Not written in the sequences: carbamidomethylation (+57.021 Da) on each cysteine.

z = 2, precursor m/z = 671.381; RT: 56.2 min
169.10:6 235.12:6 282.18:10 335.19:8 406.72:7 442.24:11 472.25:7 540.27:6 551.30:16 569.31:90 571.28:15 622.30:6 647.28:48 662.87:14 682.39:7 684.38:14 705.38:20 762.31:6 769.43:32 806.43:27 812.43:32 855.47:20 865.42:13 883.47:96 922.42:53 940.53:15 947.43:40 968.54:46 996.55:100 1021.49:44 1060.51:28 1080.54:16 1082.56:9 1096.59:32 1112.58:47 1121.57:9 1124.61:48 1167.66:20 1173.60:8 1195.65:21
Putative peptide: RAVEDLQALQAK
Confidence: very strong, 99%
Mods: none | Chemical formula: C57H100N18O19 | Monoisotopic mass: 1340.7412 Da | Intensity explained: 39% | Cleavages seen: 7 of 11 | Neutral mass: 1340.747 Da | Order not fixed by the main ion series: R1-D5
Peak identities: 406.72 (b7 2+); 442.24 (b8 2+); 571.28 (b5); 662.87 (p-NH3 2+); 684.38 (b6); 812.43 (b7); 855.47 (a8); 883.47 (b8); 996.55 (b9); 1096.59 (y10-H2O); 1124.61 (b10); 1195.65 (b11)
Apparently also in the isolation window: GAVDGGLSIPHSTK, 2+, precursor 669.86. Ions: 335.19 (y3); 472.25 (y4); 569.31 (y5); 682.39 (y6); 769.43 (y7)

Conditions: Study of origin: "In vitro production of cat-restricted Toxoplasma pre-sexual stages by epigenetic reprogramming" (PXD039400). Species listed for the study: Homo sapiens and Toxoplasma gondii RH. The proteins underwent trypsin digestion. Spectra from Q Exactive HF.